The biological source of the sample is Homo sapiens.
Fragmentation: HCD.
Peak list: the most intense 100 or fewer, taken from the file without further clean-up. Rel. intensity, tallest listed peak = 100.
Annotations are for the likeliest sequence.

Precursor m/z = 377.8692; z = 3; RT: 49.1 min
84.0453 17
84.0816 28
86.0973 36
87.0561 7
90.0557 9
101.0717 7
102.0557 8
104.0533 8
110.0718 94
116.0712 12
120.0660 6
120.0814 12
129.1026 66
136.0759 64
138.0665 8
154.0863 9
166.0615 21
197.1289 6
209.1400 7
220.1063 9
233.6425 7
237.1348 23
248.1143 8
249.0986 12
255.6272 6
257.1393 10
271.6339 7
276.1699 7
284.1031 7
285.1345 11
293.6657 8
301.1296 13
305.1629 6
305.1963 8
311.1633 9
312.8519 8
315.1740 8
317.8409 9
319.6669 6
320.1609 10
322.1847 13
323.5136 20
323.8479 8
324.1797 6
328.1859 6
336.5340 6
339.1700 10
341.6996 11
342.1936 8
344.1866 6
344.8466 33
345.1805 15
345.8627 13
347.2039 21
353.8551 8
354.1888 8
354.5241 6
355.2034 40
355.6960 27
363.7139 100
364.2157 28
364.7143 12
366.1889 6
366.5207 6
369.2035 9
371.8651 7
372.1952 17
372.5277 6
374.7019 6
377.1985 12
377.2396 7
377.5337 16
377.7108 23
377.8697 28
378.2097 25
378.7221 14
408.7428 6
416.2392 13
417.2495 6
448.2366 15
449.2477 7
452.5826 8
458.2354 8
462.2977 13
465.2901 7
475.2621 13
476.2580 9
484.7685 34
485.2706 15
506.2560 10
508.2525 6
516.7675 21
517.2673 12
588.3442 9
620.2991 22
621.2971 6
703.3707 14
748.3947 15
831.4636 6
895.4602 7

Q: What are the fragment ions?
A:
ion	m/z
immonium E-H2O	84.0453
immonium K-NH3	84.0816
immonium N	87.0561
y1-H2O	102.0557
immonium H	110.0718
y1	120.0660
immonium F	120.0814
a2	209.1400
b2	237.1348
b5-NH3++	305.1629
y8+++	344.8466
y8+++ iso1	345.1805
b3-H2O	366.1889
precursor-H2O+++	371.8651
precursor-NH3+++	372.1952
precursor-NH3+++ iso1	372.5277
y6++	374.7019
precursor+++	377.8697
y7++	448.2366
y4	506.2560
y8-NH3++	508.2525
y8++	516.7675
y8++ iso1	517.2673
y5	620.2991
y5 iso1	621.2971
y6	748.3947
y7	895.4602

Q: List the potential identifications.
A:
1) VHFKNTRET - 99%